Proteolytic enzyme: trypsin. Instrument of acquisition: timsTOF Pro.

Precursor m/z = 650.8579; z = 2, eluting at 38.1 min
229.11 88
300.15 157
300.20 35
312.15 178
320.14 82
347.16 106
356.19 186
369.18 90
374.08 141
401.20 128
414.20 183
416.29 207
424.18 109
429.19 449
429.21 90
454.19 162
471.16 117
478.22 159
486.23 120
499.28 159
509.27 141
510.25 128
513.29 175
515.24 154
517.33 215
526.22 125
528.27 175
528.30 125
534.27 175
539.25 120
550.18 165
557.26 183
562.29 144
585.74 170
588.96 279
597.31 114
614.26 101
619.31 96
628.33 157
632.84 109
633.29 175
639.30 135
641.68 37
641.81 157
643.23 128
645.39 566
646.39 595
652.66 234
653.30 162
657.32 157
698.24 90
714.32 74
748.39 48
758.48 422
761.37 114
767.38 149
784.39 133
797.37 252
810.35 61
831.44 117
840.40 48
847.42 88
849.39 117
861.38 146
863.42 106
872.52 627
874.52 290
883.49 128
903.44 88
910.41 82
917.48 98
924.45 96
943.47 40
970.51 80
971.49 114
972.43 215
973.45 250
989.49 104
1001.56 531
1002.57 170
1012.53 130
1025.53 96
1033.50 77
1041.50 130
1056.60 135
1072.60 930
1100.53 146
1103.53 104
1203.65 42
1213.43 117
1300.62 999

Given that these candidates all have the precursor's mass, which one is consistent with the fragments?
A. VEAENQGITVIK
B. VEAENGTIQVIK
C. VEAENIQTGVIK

It's C: VEAENIQTGVIK. Match counts for b and y ions: 7 for A, 7 for B and 11 for C.

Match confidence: almost certain
Fragment matches: 229.11: b2+ | 300.15: b3+ | 401.20: a4+ | 416.29: y4+ | 429.19: b4+ | 517.33: y5+ | 526.22: b5-NH3+ | 528.30: y10-NH3++ | 639.30: b6-NH3+ | 645.39: y6+ | 758.48: y7+ | 784.39: b7+ | 872.52: y8+ | 924.45: b9-H2O+ | 1001.56: y9+ | 1072.60: y10+